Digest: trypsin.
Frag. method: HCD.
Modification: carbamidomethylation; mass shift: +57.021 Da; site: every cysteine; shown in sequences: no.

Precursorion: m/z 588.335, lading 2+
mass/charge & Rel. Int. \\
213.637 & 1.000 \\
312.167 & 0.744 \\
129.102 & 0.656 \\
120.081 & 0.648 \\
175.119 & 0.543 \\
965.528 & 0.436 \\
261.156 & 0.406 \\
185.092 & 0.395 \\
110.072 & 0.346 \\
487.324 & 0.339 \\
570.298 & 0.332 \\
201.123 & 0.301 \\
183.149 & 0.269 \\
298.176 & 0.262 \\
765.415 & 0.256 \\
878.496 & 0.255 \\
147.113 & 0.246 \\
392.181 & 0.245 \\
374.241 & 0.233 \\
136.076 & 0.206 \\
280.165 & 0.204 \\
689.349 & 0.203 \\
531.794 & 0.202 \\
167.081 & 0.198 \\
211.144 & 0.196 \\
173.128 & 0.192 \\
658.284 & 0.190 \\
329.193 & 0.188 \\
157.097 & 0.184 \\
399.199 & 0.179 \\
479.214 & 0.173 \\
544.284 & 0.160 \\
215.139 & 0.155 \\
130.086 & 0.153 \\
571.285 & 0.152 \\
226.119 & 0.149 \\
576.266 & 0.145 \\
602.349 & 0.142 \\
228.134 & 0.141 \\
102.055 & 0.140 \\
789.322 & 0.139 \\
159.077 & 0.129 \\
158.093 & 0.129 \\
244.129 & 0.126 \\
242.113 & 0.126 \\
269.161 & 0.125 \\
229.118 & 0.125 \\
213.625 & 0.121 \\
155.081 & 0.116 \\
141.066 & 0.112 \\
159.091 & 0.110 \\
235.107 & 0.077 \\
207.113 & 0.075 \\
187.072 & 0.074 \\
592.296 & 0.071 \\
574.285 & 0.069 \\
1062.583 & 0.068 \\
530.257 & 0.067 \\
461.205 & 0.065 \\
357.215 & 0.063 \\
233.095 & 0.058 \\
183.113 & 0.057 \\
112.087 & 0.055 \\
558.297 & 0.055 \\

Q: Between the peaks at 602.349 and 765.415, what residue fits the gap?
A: The two peaks differ by 163.066; this matches tyrosine (Y), residue mass 163.063.

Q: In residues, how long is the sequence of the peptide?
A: 10 residues long.

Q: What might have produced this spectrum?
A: LPSLYDLINK
Conf.: 99%
Alternative assignments: none close

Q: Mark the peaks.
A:
- y1-H2O, 129.102
- y1-NH3, 130.086
- Imm-Y, 136.076
- y1, 147.113
- a2, 183.149
- b2, 211.144
- y2-NH3, 244.129
- y2, 261.156
- b3-H2O, 280.165
- b3, 298.176
- y3-NH3, 357.215
- y3, 374.241
- int(LYD), 392.181
- int(SLYD), 479.214
- y4, 487.324
- y9^2, 531.794
- int(PSLYD), 576.266
- y5, 602.349
- b6, 689.349
- y6, 765.415
- y7, 878.496
- y8, 965.528
- y9, 1062.583